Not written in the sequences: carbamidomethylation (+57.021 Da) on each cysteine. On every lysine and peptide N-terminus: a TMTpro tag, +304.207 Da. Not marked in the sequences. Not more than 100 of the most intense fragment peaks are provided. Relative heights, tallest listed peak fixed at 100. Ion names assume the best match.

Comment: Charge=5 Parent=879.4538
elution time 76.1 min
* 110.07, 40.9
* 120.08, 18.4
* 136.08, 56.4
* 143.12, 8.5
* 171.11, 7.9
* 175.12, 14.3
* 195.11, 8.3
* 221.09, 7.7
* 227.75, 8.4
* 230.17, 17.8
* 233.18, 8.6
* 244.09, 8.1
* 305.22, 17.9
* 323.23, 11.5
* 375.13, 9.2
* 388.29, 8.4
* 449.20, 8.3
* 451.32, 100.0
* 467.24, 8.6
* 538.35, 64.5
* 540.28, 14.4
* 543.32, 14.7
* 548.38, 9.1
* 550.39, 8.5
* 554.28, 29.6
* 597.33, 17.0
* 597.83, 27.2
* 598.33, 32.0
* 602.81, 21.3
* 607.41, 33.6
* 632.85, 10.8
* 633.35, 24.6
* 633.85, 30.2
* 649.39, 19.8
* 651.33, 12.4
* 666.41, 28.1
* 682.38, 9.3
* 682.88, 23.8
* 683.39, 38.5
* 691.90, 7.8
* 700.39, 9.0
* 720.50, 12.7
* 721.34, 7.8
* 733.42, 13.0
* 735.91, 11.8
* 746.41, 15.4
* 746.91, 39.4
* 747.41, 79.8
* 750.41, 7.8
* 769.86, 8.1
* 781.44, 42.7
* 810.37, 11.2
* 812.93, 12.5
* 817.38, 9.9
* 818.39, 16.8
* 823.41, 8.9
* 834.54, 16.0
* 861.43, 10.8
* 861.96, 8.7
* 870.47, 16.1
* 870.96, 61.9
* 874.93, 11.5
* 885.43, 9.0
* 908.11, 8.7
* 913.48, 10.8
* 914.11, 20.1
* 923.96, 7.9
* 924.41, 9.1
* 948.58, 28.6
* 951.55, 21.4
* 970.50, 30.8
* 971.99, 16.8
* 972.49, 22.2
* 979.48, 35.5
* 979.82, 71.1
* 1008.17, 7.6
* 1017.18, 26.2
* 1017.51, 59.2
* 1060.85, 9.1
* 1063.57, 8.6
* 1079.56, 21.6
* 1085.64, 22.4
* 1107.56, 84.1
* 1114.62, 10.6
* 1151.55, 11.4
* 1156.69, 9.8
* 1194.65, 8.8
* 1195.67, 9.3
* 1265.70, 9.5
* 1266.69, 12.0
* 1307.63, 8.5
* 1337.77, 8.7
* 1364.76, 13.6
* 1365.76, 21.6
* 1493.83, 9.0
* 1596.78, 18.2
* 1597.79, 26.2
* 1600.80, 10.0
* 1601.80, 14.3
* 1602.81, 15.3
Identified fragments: y1 +K = 451.32, y2 +S = 538.35, y3 +Q = 666.41, y4 +D = 781.44, y6 +GL = 951.55, y7 +Y = 1114.62, b4 = 750.41, b5 +Y = 913.48, b6 +G = 970.50, b7 +H = 1107.56, b7++ = 554.28, b8++ +P = 602.81, b9++ +P = 651.33, b23+++ = 914.11, b25+++ +PV = 979.48, b26+++ +L = 1017.18, b27+++ +M = 1060.85, y3-NH3 = 649.39, y8-H2O = 1195.67, y8-H2O++ = 598.33, a7 = 1079.56, int YGLD = 449.20, imm(H) = 110.07, imm(Y) = 136.08, intact tag = 305.22, b25+++ 13C = 979.82, b26+++ 13C = 1017.51
Assignment: YGPQYGHPPPPPPPPEYGPHADSPVLMVYGLDQSK
P(correct): 99%
PTMs: only the fixed ones; Theoretical neutral mass: 4392.2175 Da; Mass error: +3.4 ppm; Bonds covered: 16 of 34; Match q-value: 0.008; Source protein: Heterogeneous nuclear ribonucleoprotein L (HNRNPL, P14866); Residues the ladder does not order: Y1-Q4, P10-S23, P24-V25, G30-L31

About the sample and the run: Sample organism: Homo sapiens. Experimental condition: material: cells. Digestion of the proteins employed trypsin. Fragmentation: HCD.